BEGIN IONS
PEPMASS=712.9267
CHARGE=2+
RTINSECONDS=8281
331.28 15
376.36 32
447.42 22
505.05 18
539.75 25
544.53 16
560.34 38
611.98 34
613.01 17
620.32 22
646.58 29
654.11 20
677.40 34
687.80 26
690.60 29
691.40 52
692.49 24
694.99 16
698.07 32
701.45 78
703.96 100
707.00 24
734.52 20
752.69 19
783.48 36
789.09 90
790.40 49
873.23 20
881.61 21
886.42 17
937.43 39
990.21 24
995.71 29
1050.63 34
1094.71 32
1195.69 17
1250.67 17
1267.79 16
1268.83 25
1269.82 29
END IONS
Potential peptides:
1) (+229.16)-TVNFVFLISR - 0.99
PTMs: a TMT 6/10/11-plex tag on the N-terminus
Formula: C65[13C]4H110N15[15N]O16
Calculated monoisotopic mass: 1423.8390 Da
Matched intensity: 36%
Backbone bonds with an ion: 8 of 9
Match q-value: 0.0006
From protein: AP complex subunit sigma (PAPYR_9224, A0ABQ9YMP2)
Protein's organism: Paratrimastix pyriformis
Interpreted peaks: b1 (331.28); b3 (544.53); b4 (691.40); b4 M+1 (692.49); prec-H2O^2+ (703.96); y6 (734.52); b5 (790.40); y7 (881.61); b6 (937.43); y8 (995.71); b7 (1050.63); y9 (1094.71); b9 (1250.67)

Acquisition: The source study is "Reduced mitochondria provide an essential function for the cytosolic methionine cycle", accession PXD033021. Species sampled: Paratrimastix pyriformis. The protease used was trypsin. Data were collected with CID fragmentation on Orbitrap Fusion. Fragment m/z values are accurate only to about 0.5.